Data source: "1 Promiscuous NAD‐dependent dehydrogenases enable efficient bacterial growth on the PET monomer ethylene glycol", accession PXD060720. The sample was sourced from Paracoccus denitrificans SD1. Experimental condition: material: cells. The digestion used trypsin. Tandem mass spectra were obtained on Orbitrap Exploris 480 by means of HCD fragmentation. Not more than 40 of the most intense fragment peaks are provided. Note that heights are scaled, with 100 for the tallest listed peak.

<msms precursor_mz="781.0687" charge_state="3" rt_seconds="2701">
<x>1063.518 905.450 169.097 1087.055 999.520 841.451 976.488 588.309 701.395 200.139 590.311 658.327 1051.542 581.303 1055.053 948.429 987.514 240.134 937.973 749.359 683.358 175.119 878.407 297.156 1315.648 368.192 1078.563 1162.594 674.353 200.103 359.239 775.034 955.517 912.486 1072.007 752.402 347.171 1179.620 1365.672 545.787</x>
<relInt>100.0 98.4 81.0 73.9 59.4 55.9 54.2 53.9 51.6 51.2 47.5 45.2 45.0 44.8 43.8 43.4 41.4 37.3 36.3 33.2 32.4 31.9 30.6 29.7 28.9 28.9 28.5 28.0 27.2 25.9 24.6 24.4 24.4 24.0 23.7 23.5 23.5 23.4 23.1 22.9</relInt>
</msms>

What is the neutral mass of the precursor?
From (m/z − 1.00728) × 3 we get 2340.184 Da.

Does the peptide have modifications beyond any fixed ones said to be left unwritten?
Yes, the peptide has oxidation on M17.

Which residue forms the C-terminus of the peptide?
Residue: arginine (R).

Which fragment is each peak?
y_1 +R 175.119, y_3 +IA 359.239, y_5 +ND 588.309, y_6 +L 701.395, y_8 +GM(+15.99) 905.450, y_9 +A 976.488, y_10 +S 1063.518, y_11 +V 1162.594, y_18++ 937.973, y_19++ +V 987.514, y_20++ +Q 1051.542, y_21++ +A 1087.055, b_2 +AP 169.097, b_3 +A 240.134, b_4 +Q 368.192, b_7 +VER 752.402, b_11 1078.563, b_12 +T 1179.620, b_12++ 590.311, b_14++ +VS 683.358, y_8-CH4SO 841.451, y_9-CH4SO 912.486, y_10-CH4SO 999.520, y_21-CH4SO++ 1055.053, b_12-H2O++ 581.303, b_14-H2O++ 674.353, AQ internal 200.103, PAQ internal 297.156

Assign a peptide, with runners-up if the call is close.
{"APAQVERPGATTVSAGM(+15.99)LNDIAR": "99%"}

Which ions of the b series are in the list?
b2, b3, b4, b7, b11, b12 and b14.

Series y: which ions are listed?
y1, y3, y5, y6, y8, y9, y10, y11, y18, y19, y20 and y21.